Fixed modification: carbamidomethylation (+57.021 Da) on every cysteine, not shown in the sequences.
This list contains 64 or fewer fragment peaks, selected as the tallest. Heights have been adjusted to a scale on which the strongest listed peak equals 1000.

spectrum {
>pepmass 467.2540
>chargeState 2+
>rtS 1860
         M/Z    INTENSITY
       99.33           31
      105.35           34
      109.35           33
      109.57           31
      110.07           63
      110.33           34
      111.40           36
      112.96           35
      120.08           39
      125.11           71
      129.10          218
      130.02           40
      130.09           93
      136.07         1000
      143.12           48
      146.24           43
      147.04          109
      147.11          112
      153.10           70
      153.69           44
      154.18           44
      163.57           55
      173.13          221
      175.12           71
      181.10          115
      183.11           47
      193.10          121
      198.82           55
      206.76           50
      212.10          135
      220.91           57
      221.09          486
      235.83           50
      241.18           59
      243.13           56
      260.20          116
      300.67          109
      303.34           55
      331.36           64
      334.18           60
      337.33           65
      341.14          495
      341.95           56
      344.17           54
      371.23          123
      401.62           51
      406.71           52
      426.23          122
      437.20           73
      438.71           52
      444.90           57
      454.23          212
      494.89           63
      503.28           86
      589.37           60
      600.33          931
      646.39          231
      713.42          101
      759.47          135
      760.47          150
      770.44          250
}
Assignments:
m/z 129.10: y1-H2O
m/z 130.09: y1-NH3
m/z 136.07: imm(Y)
m/z 147.11: y1
m/z 193.10: a2
m/z 212.10: internal-PN
m/z 221.09: b2
m/z 243.13: internal-EI
m/z 260.20: y2
m/z 300.67: y5^2
m/z 334.18: b3
m/z 341.14: internal-PNE
m/z 371.23: y3-H2O
m/z 454.23: internal-LPNE
m/z 503.28: y4
m/z 600.33: y5
m/z 713.42: y6
m/z 770.44: y7
Candidates, best first:
#1 YGLPNEIK (confidence 99%)
Mods: none; Elemental formula: C43H68N10O13; Monoisotopic mass: 932.4967 Da; Precursor mass error: -3.5 ppm; Bonds covered: 6 of 7; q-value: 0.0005; Species: Flavobacterium johnsoniae; Measured neutral mass: 932.493 Da; Stretches of unproven order: N5-E6

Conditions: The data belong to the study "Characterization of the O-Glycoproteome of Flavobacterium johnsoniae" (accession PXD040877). Organism(s): Flavobacterium johnsoniae UW101. Recorded for this sample: strain: UW101; extract: SDS-PAGE gel bands, trypsin digest. The proteins were cleaved with trypsin. Data acquired on Orbitrap Fusion Lumos.